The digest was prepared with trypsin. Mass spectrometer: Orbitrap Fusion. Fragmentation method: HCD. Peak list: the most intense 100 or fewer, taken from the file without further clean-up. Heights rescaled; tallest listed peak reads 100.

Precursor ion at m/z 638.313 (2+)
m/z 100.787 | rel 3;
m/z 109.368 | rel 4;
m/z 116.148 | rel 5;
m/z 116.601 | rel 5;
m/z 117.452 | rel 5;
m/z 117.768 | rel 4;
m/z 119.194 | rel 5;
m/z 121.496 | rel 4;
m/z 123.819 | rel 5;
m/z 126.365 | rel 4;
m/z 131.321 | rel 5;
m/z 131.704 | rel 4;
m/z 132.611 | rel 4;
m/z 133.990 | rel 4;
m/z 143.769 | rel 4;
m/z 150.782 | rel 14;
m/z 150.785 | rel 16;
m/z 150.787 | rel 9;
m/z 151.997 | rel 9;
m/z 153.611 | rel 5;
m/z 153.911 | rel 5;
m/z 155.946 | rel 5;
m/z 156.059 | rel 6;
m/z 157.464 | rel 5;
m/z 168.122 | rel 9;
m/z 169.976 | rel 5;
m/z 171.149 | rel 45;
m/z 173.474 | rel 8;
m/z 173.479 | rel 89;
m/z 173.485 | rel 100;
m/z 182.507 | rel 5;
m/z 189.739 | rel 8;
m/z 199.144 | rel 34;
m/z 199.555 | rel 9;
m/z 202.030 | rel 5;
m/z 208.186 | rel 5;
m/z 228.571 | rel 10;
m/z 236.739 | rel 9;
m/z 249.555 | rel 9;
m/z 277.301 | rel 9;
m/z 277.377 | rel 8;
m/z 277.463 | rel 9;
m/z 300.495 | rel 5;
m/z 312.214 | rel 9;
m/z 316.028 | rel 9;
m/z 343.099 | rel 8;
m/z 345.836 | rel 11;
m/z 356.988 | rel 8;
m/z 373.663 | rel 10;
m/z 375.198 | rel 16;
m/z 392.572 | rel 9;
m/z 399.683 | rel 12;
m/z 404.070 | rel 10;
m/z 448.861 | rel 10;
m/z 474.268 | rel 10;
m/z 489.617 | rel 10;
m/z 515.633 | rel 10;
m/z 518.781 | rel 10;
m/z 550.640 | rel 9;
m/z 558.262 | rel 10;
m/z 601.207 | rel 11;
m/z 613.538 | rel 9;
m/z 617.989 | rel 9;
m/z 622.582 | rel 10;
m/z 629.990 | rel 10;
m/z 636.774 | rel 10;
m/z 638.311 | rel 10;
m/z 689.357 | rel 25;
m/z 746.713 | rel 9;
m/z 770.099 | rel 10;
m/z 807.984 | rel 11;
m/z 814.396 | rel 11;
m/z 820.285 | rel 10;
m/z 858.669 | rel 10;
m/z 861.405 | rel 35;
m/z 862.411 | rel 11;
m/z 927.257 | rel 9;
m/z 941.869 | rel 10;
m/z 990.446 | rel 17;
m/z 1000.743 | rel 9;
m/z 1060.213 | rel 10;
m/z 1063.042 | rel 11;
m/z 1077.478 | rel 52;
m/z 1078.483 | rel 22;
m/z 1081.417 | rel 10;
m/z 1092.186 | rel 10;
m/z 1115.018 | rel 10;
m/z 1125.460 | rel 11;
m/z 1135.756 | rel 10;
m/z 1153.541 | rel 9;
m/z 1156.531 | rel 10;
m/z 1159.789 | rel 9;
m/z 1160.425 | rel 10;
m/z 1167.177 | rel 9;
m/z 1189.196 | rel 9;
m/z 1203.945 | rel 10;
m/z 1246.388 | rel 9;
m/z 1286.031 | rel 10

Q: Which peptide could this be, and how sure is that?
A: VVSEGDGSAVAER
How sure: 99%

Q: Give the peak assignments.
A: 375.198 is y3; 474.268 is y4; 689.357 is y7; 861.405 is y9; 990.446 is y10; 1077.478 is y11; 199.144 is b2; 171.149 is a2; 638.311 is precursor²⁺; 862.411 is y9+i; 1078.483 is y11+i

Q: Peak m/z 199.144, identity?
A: The peak at m/z 199.144 comes from b2, that is, the first 2 residues (VV), charge 1+.

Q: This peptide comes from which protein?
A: Alcohol dehydrogenase-like N-terminal domain-containing protein (CHLRE_06g305600v5, A0A2K3DR99), residues 224 to 236.

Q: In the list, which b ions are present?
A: b2.

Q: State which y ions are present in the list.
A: y3, y4, y7, y9, y10 and y11.